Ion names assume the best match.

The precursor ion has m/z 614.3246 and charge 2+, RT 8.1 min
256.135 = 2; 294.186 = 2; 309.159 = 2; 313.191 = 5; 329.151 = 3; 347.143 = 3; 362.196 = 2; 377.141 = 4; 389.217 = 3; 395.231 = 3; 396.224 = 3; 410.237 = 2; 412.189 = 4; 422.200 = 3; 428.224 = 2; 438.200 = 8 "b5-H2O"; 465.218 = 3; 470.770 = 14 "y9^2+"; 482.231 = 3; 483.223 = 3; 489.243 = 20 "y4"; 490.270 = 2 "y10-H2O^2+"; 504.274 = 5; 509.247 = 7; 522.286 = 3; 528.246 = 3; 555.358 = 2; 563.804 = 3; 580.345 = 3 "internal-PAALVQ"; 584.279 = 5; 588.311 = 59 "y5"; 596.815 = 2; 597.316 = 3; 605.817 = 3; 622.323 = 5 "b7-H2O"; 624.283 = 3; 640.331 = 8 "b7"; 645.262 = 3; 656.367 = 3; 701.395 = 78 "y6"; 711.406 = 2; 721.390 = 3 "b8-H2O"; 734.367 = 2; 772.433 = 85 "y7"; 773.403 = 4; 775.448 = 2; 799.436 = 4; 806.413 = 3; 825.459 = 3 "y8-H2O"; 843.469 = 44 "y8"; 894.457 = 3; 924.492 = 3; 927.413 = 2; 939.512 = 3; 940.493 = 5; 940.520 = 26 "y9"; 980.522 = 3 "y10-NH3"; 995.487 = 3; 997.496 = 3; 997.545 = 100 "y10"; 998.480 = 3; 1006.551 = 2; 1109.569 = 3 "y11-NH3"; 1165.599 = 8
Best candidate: TEGPAALVQADR
Confidence: 0.99
Monoisotopic mass: 1226.6255 Da
Measured neutral mass: 1226.635 Da
Residues whose order the peaks leave open: T1-E2, Q9-R12

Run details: Proteins were cut into peptides with trypsin.